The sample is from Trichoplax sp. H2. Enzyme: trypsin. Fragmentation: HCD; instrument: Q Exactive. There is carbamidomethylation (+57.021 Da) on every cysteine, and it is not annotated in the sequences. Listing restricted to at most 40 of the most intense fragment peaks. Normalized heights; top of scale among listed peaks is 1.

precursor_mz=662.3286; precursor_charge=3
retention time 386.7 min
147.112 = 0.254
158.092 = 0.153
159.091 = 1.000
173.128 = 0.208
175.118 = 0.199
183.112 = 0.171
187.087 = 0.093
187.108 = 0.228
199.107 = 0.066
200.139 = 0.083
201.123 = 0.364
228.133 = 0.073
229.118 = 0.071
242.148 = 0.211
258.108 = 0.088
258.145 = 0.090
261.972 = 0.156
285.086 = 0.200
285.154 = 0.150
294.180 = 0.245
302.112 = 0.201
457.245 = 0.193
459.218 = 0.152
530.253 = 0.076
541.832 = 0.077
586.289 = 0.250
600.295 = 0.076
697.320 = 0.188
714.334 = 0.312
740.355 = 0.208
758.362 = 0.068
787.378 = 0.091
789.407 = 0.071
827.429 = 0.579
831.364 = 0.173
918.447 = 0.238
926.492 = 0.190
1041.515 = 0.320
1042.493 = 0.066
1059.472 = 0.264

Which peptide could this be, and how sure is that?
EVAKDSGAWDVLQEYFK
Estimated confidence: very high

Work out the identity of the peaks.
147.112 is y1 +K; 294.180 is y2 +F; 457.245 is y3 +Y; 586.289 is y4 +E; 714.334 is y5 +Q; 827.429 is y6 +L; 926.492 is y7 +V; 1041.515 is y8 +D; 229.118 is b2 +EV; 758.362 is b8; 1059.472 is b10 +WD; 697.320 is y5-17; 740.355 is b8-18; 201.123 is a2; 200.139 is AK internal; 242.148 is LQ internal; 258.108 is QE internal; 302.112 is WD internal; 159.091 is immonium W

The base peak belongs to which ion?
The ion immonium W gives the peak at m/z 159.091; it corresponds to the immonium ion of tryptophan.